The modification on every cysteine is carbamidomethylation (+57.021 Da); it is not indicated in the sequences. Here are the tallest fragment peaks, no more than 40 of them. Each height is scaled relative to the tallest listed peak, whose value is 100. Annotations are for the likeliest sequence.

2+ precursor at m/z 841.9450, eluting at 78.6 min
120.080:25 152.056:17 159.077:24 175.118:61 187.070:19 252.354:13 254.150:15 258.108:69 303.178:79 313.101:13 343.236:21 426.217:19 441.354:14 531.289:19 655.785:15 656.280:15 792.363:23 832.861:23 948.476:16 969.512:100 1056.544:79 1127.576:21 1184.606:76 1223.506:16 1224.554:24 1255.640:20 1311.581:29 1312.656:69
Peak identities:
| m/z | ion |
|---|---|
| 175.118 | y1+ +R |
| 303.178 | y2+ +Q |
| 531.289 | y4+ +LD |
| 969.512 | y8+ |
| 1056.544 | y9+ +S |
| 1127.576 | y10+ +A |
| 1184.606 | y11+ +G |
| 1255.640 | y12+ +A |
| 1312.656 | y13+ +G |
| 254.150 | b3-H2O+ |
| 159.077 | internal TG |
Ranking:
- LTGVGAGASPNNLLDQR 99%
Mods: none; Elemental formula: C70H119N23O25; Theoretical neutral mass: 1681.8747 Da; Intensity explained: 60%; Cleavages seen: 9 of 16; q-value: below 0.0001; Species: Escherichia coli; Observed mass: 1681.875 Da; Stretches of unproven order: L1-V4, P10-L13, L14-D15

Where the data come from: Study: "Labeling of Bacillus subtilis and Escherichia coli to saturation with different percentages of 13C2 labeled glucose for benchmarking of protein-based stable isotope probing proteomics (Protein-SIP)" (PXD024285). Organisms in this study: Escherichia coli and Bacillus subtilis subsp. subtilis 6051-HGW. Conditions of this sample: strain: K12; material: cells; medium: M9 minimal medium with glucose; treatment: glucose-2-13C labeling; dose: 0% 13C2 glucose (natural abundance). Digestion of the proteins employed trypsin. Acquired on Q Exactive Plus with HCD.